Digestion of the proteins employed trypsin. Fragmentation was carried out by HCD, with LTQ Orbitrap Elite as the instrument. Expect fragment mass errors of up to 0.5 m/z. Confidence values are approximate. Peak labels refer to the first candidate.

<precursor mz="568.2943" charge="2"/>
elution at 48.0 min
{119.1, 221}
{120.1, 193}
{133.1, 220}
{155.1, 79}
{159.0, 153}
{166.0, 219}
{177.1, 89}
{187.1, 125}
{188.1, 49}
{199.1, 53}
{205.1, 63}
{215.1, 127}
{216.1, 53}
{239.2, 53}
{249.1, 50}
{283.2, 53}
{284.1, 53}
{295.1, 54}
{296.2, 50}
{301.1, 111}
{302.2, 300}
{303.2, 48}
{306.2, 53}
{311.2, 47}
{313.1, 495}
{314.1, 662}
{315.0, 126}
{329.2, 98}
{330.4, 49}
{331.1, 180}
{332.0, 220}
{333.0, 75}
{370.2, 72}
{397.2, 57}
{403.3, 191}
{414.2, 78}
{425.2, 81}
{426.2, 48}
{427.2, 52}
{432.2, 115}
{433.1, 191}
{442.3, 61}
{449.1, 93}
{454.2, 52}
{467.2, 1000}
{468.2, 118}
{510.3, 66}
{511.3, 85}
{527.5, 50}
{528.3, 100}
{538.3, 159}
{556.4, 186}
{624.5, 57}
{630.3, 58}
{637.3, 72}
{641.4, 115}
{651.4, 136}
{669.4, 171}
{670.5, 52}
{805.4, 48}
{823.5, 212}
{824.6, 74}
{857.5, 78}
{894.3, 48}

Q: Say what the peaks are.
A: 166.0 -> y1 +F | 313.1 -> y2 +M(+15.99) | 370.2 -> y3 +G | 467.2 -> y4 +P | 637.3 -> y6 +GL | 215.1 -> b2 +IT | 329.2 -> b4 +GG | 442.3 -> b5 +L | 556.4 -> b7 +GG | 669.4 -> b8 +L | 823.5 -> b10 +PG | 295.1 -> y2-H2O | 449.1 -> y4-H2O | 311.2 -> b4-H2O | 425.2 -> b5-NH3 | 538.3 -> b7-H2O | 651.4 -> b8-H2O | 805.4 -> b10-H2O | 187.1 -> a2 | 301.1 -> a4 | 414.2 -> a5 | 528.3 -> a7 | 641.4 -> a8 | 120.1 -> F immonium | 468.2 -> y4 13C | 670.5 -> b8 13C | 824.6 -> b10 13C

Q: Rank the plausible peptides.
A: ITGGLGGLPGM(+15.99)F - 0.99

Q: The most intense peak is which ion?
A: m/z 467.2: y4, the last 4 residues (PGMF), charge 1+.

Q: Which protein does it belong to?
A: Nucleoid-associated protein Ccel_0243 (Ccel_0243, B8I550, Ruminiclostridium cellulolyticum), residues 104 to 115.